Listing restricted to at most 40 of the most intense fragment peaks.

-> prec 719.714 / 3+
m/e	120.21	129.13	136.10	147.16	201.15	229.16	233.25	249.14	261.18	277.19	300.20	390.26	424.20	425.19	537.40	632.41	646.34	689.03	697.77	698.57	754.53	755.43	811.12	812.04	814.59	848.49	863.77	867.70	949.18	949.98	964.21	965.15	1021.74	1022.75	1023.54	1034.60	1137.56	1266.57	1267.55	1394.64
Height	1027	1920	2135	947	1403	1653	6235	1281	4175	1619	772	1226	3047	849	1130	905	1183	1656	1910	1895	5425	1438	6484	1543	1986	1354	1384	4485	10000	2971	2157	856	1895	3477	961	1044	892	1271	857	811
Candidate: IFYLLLQECSVTDKQTQK
Chance of being right: 0.99
Modified residues: none
Formula: C97H157N23O30S
Organism: Mus musculus
Observed mass: 2156.120 Da
Ions assigned: 949.18 y16²⁺, 811.12 y14²⁺, 233.25 a2, 754.53 y13²⁺, 867.70 y15²⁺, 261.18 b2, 1022.75 y17²⁺, 424.20 b3, 136.10 Imm-Y, 129.13 y1-H2O, 697.77 y12²⁺, 689.03 y12-H2O²⁺, 848.49 y7, 1266.57 y11, 646.34 b11-H2O²⁺, 537.40 b4, 1034.60 y9, 120.21 Imm-F, 147.16 y1, 632.41 y5, 1137.56 y10, 1267.55 y11 M+1, 425.19 b3 M+1, 1394.64 y12

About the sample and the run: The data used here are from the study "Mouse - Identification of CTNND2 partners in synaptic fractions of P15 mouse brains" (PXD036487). The sample derives from Mus musculus. Sample conditions: strain: Swiss; material: brain synaptic membrane fraction; time: postnatal day 15. Proteolysis was carried out with trypsin. Setup: Orbitrap Fusion, HCD. MS2 resolution: low (0.5 m/z tolerance).